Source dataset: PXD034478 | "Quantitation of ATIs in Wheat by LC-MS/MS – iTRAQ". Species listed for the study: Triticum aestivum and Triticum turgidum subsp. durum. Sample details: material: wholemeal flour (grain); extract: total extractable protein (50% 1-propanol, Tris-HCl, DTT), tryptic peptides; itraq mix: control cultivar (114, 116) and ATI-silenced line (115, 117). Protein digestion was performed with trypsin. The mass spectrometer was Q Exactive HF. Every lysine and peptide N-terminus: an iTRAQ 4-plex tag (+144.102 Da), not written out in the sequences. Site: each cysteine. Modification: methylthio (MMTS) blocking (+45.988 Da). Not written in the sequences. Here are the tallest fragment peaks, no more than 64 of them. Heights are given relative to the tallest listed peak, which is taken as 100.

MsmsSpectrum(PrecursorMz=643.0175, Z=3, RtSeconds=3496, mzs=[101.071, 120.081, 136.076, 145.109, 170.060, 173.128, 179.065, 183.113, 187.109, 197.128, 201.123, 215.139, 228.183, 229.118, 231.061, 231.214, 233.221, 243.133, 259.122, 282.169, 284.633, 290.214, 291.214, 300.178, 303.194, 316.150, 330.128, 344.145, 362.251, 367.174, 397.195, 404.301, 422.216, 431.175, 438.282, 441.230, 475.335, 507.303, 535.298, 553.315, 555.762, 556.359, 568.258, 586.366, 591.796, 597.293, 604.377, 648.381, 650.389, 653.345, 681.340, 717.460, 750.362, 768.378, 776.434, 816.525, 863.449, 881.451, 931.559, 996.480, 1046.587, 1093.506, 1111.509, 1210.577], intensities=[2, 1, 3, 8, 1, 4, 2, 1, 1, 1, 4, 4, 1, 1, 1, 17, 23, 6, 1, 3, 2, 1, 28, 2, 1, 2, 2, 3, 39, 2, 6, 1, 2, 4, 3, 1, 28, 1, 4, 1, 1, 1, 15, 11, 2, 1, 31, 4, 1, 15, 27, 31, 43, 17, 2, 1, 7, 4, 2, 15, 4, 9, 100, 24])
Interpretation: HN(+0.98)GNISLDDVIEIAK
Match confidence: 98%
Calculated mass: 1926.0302 Da | Error: +0.2 ppm | Matched intensity: 86% | Cleavages seen: 13 of 14 | Observed mass: 1926.031 Da
Ions assigned: whole tag = 145.109; IS-CO internal = 173.128; IS-H2O internal = 183.113; IS internal = 201.123; IE-CO internal = 215.139; LD internal = 229.118; DD internal = 231.061; IE internal = 243.133; b1 = 282.169; b4²⁺ = 284.633; y1 = 291.214; SLD internal = 316.150; DDV internal = 330.128; LDD internal = 344.145; y2 = 362.251; b2 = 397.195; SLDD internal = 431.175; b7²⁺ = 441.230; y3 = 475.335; b4 = 568.258; y4-H2O = 586.366; y4 = 604.377; a5 = 653.345; b5 = 681.340; y5 = 717.460; b6-H2O = 750.362; b6 = 768.378; y6 = 816.525; b7-H2O = 863.449; b7 = 881.451; y7 = 931.559; b8 = 996.480; y8 = 1046.587; b9-H2O = 1093.506; b9 = 1111.509; b10 = 1210.577